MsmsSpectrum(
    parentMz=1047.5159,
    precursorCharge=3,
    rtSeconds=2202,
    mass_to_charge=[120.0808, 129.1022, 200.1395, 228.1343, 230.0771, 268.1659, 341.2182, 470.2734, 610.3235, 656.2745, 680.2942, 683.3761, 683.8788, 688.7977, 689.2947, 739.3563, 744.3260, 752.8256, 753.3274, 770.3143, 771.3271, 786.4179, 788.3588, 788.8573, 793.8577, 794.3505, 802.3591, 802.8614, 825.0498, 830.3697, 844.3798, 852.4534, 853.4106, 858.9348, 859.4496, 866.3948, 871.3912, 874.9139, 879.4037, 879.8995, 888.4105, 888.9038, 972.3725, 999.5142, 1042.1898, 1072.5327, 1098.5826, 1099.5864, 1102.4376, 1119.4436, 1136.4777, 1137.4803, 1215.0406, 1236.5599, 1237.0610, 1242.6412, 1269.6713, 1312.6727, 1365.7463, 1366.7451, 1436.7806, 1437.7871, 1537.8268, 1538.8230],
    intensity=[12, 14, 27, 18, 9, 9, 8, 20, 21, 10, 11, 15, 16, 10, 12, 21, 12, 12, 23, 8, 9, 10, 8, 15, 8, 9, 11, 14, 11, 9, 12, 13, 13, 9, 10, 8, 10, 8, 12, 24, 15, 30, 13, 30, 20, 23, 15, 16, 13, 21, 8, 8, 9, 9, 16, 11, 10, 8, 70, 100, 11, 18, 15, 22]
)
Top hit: EGGFQHNSDFKEQVTAPGLVFIEGGTFTK
Match confidence: confident
Modified residues: none; Formula: C142H210N36O45; Mass error: +0.3 ppm; Matched intensity: 67%; Bonds covered: 14 of 28; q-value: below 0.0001; Protein's organism: Cellulophaga lytica; Measured neutral mass: 3139.526 Da
Assigned peaks:
y6	610.3235
y7	739.3563
y8	852.4534
y9	999.5142
y10	1098.5826
y13	1365.7463
y13^2+	683.3761
y14	1436.7806
y15	1537.8268
b6	656.2745
b7	770.3143
b9	972.3725
b10	1119.4436
b12^2+	688.7977
b13^2+	752.8256
b14^2+	802.3591
b16^2+	888.4105
y1-H2O	129.1022
b10-NH3	1102.4376
b12-NH3^2+	680.2942
b13-NH3^2+	744.3260
b14-NH3^2+	793.8577
b15-NH3^2+	844.3798
b16-H2O^2+	879.4037
b16-NH3^2+	879.8995
internal QV-CO	200.1395
internal QV	228.1343
internal PGL	268.1659
immonium F	120.0808
y13^2+ iso1	683.8788
b12^2+ iso1	689.2947
b14^2+ iso1	802.8614
y10 iso1	1099.5864
y13 iso1	1366.7451
y14 iso1	1437.7871
y15 iso1	1538.8230

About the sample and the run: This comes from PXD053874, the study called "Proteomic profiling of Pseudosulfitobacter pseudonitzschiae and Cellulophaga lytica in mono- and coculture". Species in the dataset: Cellulophaga lytica and Pseudosulfitobacter pseudonitzschiae. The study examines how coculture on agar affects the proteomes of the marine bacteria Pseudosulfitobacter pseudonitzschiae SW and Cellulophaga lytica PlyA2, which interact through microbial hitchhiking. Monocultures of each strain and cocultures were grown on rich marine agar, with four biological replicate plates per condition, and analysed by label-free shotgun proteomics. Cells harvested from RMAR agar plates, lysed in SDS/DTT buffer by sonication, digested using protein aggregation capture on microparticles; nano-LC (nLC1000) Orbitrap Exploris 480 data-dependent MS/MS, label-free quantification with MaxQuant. Sample details: material: cells from agar colonies; medium: RMAR agar (1.2% agar). Digestion protease: trypsin. The spectra come from Orbitrap Exploris 480, and fragmentation was by HCD.